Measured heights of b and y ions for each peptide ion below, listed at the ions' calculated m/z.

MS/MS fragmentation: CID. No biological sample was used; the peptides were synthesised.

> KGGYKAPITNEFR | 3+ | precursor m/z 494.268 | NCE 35
175.119 2 y1
303.174 2 b6^2+
322.187 19 y2
333.664 2 y5^2+
351.700 2 b7^2+
406.208 3 b4
408.242 8 b8^2+
438.732 14 y7^2+
451.230 4 y3
458.766 3 b9^2+
474.251 9 y8^2+
534.303 4 b5
538.298 2 y9^2+
565.273 8 y4
580.309 9 b11^2+
605.341 5 b6
619.830 1 y10^2+
648.341 5 y11^2+
653.843 1 b12^2+
666.321 20 y5
676.852 100 y12^2+
779.405 2 y6
876.457 11 y7
947.495 3 y8

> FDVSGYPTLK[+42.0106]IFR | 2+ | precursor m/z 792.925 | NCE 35
263.103 2 b2
322.187 4 y2
362.171 3 b3
435.271 7 y3
449.203 3 b4
458.784 2 y7^2+
506.225 3 b5
540.316 1 y8^2+
605.377 10 y4
612.343 1 y10^2+
661.877 8 y11^2+
669.288 36 b6
718.461 3 y5
719.390 1 y12^2+
819.509 2 y6
916.561 100 y7
980.472 4 b9
1079.625 8 y8
1136.646 12 y9
1150.578 5 b10
1223.678 11 y10
1263.662 4 b11
1410.730 2 b12

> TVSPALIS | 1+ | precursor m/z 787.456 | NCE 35
456.245 3 b5
500.308 62 y5
569.329 34 b6
587.340 37 y6
682.413 100 b7

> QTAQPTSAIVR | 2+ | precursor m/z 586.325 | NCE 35
175.119 5 y1
230.114 4 b2
274.187 4 y2
301.151 9 b3
372.224 4 y7^2+
387.271 6 y3
429.209 9 b4
436.253 8 y8^2+
458.309 67 y4
471.772 4 y9^2+
522.296 5 y10^2+
526.262 2 b5
545.341 6 y5
627.310 1 b6
646.388 3 y6
714.342 2 b7
743.441 100 y7
785.379 2 b8
871.500 8 y8
898.463 2 b9
942.537 9 y9
997.531 3 b10

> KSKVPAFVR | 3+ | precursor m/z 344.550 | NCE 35
175.119 4 y1
211.132 5 y3^2+
216.134 11 b2
222.152 2 b4^2+
270.679 4 b5^2+
274.187 13 y2
295.176 100 y5^2+
306.197 15 b6^2+
344.229 2 b3
379.732 3 b7^2+
408.758 8 y7^2+
421.256 49 y3
443.298 10 b4
452.274 60 y8^2+
492.293 19 y4
589.346 31 y5
688.414 7 y6

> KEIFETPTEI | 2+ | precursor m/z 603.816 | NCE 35
258.145 3 b2
261.145 6 y2
362.192 2 y3
371.229 22 b3
459.245 74 y4
473.748 4 b8^2+
518.297 23 b4
538.269 100 b9^2+
560.293 85 y5
647.340 93 b5
689.335 11 y6
748.388 78 b6
836.404 19 y7
845.440 3 b7
946.488 28 b8
949.488 3 y8
1075.531 51 b9

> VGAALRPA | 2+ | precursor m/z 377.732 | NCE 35
157.097 34 b2
187.108 24 y2
228.134 31 b3
228.650 5 y4^2+
264.169 2 y5^2+
284.682 5 b6^2+
299.171 45 b4
299.687 64 y6^2+
328.198 20 y7^2+
333.208 9 b7^2+
343.209 45 y3
412.255 22 b5
456.293 100 y4
527.330 59 y5
568.357 35 b6
598.367 62 y6
655.389 47 y7